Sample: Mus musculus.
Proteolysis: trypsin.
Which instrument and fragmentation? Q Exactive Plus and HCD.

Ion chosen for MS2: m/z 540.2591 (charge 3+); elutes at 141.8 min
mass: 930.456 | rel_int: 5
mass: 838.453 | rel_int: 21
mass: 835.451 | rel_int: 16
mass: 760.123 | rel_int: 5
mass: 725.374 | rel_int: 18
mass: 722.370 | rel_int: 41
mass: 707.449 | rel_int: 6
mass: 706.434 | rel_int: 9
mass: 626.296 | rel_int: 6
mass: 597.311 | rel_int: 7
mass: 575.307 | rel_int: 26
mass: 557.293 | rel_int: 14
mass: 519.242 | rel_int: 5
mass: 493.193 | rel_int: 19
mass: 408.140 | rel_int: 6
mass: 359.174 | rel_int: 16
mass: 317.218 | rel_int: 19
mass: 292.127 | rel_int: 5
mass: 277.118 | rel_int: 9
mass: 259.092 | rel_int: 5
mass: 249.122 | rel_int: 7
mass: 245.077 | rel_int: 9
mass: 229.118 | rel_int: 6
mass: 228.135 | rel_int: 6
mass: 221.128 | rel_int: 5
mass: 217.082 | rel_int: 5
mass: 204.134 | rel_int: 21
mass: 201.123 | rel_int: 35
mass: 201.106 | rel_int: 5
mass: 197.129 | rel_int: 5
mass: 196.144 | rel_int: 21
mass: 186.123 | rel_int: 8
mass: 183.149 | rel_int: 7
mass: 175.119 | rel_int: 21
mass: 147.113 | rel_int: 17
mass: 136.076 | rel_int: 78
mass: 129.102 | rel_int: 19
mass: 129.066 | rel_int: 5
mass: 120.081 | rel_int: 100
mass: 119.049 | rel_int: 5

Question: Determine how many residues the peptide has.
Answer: 13 residues in total.

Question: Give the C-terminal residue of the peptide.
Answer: K = lysine.

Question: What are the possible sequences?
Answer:
1. FTDEYQLFEELGK (99%)

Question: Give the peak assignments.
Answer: 147.113: y1 +K, 204.134: y2 +G, 317.218: y3 +L, 575.307: y5 +EE, 722.370: y6 +F, 835.451: y7 +L, 249.122: b2 +FT, 493.193: b4 +DE, 129.102: y1-H2O, 186.123: y2-H2O, 557.293: y5-H2O, 221.128: a2, 217.082: int. TD, 245.077: int. DE, 259.092: int. EE, 277.118: int. FE, 292.127: int. YQ, 408.140: int. DEY, 519.242: int. LFEE, 120.081: Imm-F, 136.076: Imm-Y

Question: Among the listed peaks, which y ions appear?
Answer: y1, y2, y3, y5, y6 and y7.